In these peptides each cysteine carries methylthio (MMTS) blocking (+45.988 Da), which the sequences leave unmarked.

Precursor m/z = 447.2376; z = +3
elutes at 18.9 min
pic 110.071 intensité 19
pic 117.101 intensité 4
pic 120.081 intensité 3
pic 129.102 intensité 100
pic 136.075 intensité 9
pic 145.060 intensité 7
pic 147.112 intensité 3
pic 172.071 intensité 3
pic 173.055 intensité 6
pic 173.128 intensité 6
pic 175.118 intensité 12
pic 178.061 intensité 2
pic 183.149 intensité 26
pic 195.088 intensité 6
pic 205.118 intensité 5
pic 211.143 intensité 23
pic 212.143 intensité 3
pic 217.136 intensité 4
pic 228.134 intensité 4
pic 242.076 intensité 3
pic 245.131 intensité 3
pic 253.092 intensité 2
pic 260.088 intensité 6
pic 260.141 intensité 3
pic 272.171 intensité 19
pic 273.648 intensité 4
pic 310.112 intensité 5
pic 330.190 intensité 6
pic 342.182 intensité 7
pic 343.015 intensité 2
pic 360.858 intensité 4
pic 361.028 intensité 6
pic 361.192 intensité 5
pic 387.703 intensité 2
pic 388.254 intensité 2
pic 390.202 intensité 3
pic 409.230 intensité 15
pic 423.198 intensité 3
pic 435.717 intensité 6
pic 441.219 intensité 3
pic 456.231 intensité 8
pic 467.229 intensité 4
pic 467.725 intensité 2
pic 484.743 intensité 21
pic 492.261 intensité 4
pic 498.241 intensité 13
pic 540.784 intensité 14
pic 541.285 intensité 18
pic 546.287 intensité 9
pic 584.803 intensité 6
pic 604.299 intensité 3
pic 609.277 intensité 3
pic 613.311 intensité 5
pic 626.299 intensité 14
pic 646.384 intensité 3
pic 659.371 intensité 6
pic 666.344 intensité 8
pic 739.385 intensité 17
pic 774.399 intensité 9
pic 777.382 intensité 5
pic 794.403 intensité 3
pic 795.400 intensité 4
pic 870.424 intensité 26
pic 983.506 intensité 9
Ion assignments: y1 +R = 175.118, y3 +HQ[+0.9840] = 441.219, y4 +G = 498.241, y5 +Q = 626.299, y6 +L = 739.385, y7 +M = 870.424, y7^2+ = 435.717, y8 +L = 983.506, y8^2+ = 492.261, y9^2+ +P = 540.784, y9^3+ = 360.858, b2 +MK = 260.141, y5-NH3 = 609.277, int(PLM) = 342.182, Imm-H = 110.071, y9^3+ iso1 = 361.192, y9^2+ iso1 = 541.285
Sequence: MKPLMLQGHQ[+0.9840]R
How sure: 98%
Alternative assignments: none
PTMs: deamidation on Q10; Cleavages seen: 8 of 10; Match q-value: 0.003; Neutral mass: 1338.691 Da

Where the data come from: Proteolysis: trypsin. Setup: Orbitrap Exploris 480, HCD.